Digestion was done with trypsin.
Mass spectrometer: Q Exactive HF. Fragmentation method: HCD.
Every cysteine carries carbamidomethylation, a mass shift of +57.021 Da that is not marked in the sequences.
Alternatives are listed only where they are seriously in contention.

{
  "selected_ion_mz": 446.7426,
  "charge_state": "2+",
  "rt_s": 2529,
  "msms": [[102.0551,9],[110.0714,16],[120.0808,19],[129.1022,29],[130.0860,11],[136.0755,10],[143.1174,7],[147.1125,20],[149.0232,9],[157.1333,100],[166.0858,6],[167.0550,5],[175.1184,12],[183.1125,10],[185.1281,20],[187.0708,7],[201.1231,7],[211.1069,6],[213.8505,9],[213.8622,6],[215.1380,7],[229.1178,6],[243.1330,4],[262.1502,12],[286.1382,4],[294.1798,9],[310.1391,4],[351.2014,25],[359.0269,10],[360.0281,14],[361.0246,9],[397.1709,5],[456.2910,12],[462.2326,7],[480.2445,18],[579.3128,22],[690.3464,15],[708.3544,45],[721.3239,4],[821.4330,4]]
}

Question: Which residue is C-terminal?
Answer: Residue: lysine (K).

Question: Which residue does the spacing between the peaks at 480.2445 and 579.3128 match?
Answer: The step is 99.0683; valine (V) has residue mass 99.0684 and matches it.

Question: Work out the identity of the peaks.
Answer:
  147.1125 y1 +K
  294.1798 y2 +F
  351.2014 y3 +G
  480.2445 y4 +E
  579.3128 y5 +V
  708.3544 y6 +E
  821.4330 y7 +L
  185.1281 b2 +AL
  129.1022 y1-H2O
  130.0860 y1-NH3
  462.2326 y4-H2O
  690.3464 y6-H2O
  157.1333 a2
  187.0708 int(EG)
  201.1231 int(EV-CO)
  211.1069 int(EV-H2O)
  215.1380 int(LE-CO)
  229.1178 int(EV)
  243.1330 int(LE)
  286.1382 int(VEG)
  102.0551 imm E
  120.0808 imm F

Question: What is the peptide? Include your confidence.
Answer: ALEVEGFK - 0.99